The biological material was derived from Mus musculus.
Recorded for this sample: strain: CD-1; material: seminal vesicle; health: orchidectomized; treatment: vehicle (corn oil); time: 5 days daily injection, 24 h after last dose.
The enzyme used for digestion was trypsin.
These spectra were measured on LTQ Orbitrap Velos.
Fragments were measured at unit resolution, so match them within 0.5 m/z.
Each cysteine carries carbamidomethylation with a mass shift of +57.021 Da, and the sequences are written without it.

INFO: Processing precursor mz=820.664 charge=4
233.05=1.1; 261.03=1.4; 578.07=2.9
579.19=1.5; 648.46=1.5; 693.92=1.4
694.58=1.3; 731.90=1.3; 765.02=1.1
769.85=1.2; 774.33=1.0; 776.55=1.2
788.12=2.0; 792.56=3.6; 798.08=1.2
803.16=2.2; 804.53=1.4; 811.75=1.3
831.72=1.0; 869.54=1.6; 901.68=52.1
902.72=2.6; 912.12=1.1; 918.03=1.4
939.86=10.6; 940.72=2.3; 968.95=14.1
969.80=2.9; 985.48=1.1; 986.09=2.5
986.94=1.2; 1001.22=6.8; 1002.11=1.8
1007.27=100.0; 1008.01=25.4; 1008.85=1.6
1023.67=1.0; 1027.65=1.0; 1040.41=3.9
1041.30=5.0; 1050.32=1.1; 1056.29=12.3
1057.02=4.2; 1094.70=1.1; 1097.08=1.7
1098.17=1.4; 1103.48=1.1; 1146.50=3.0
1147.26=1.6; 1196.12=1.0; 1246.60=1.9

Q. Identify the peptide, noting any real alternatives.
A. LFDSDPITVVLPEEVSKDNPKFM[Oxidation]DTVAEK
P(correct): 0.98

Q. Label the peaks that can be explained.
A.
mz,ion
578.07,b5
901.68,y24^3
939.86,y25^3 or b25-H2O^3
968.95,y26^3
1007.27,y27^3
1040.41,y18^2
1056.29,y28^3
1146.50,y20^2

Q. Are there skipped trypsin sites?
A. Cleavage did not occur after K17 and K21; the total is 2.